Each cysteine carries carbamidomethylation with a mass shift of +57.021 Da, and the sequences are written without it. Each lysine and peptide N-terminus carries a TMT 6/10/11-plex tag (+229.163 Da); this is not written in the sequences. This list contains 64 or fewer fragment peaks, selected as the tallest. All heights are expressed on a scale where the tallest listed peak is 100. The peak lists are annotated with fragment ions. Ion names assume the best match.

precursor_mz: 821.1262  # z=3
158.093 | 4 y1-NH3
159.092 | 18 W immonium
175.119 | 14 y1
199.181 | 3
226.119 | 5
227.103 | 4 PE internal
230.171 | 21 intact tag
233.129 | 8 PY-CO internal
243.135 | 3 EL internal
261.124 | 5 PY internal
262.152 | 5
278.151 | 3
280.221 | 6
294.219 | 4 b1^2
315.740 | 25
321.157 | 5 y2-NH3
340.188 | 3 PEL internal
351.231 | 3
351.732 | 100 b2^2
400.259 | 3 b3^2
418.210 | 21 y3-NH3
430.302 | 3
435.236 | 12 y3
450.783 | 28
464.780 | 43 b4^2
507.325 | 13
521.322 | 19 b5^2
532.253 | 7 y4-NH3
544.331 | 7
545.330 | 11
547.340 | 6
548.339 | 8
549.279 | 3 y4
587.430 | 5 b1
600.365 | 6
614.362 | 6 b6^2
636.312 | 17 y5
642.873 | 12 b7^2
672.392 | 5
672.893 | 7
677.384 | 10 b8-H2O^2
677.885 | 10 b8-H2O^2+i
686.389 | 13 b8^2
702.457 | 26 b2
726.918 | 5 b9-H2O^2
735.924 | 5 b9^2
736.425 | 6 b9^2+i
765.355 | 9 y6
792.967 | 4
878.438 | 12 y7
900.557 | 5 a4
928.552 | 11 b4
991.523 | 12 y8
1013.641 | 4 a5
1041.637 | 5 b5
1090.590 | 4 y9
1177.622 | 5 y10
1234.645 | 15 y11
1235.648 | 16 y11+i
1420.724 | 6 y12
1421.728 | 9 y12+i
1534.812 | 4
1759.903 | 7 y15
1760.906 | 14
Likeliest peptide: KDPELWGSVLLESNPYR
How sure: 99%
Modified residues: only the fixed ones | Elemental formula: C107[13C]8H179N25[15N]2O32 | Monoisotopic mass: 2460.3419 Da | Matched intensity: 76% | Order not fixed by the main ion series: P15-Y16

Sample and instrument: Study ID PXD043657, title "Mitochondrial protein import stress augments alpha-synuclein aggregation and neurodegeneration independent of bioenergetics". Sample: Mus musculus. Experimental condition: material: spinal cord, Triton X-100 insoluble fraction; extract: 0.5% Triton X-100 insoluble fraction. Protease used: trypsin. Analysis was carried out on Orbitrap Fusion Lumos.